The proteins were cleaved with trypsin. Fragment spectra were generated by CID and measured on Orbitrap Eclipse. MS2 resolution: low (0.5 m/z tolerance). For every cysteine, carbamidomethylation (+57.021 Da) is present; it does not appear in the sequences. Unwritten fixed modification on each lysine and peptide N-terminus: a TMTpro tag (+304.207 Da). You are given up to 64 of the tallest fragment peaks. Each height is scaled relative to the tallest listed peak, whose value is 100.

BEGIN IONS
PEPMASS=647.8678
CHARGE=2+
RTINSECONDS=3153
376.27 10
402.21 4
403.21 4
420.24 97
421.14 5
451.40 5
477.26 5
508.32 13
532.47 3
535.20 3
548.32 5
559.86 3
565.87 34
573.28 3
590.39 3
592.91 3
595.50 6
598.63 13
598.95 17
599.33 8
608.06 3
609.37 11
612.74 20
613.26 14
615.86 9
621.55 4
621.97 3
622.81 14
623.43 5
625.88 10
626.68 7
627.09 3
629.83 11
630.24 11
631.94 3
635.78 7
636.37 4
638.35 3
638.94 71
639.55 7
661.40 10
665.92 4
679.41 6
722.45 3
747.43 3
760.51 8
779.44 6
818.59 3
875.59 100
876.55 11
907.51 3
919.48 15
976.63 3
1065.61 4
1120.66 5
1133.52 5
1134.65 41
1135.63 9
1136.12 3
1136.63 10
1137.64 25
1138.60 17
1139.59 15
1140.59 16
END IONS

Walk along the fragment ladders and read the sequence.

With m/z 647.8678 and charge 2+, the precursor has a neutral mass of 1293.721 Da.

Start at 19.018 (water plus a proton) and follow the y series from the C-terminus:
y 420.24: +401.22 = residues not identified by this step
y 535.20: +114.96 = D
y 747.43: +212.23 = possibly D + P, or L/I + V
y 818.59: +71.16 = A
y 919.48: +100.89 = T
Last y ion to whole peptide (MH+): 375.25 = A with the terminal +304.21

b-ion ladder, read starting at the N-terminus, from a single proton (1.007):
b1 376.27: +375.26 = A with the terminal +304.21
b2 477.26: +100.99 = T
b3 548.32: +71.06 = A
b4 661.40: +113.08 = L/I
b5 760.51: +99.11 = V
b6 875.59: +115.08 = D
b7 976.63: +101.04 = T
b9 1120.66: +144.03 = possibly G + S
MH+ - H2O - last b ion: 156.06 = R

These singly charged ions give only part of the sequence: ATALVDT<144.03>R. L is written for L/I.

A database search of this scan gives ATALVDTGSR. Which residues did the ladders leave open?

GS accounts for the 144.03 gap (calc. 144.053).
The peptide's calculated mass is 1293.721 Da.

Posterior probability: 99%
Peak identities: y4 420.24, y5 +D 535.20, y7 +LV 747.43, y8 +A 818.59, y9 +T 919.48, b1 +A 376.27, b2 +T 477.26, b3 +A 548.32, b4 +L 661.40, b5 +V 760.51, b6 +D 875.59, b7 +T 976.63, b9 +GS 1120.66, y4-H2O 402.21, y4-NH3 403.21, precursor-H2O++ 638.94, y4 iso1 421.14, b6 iso1 876.55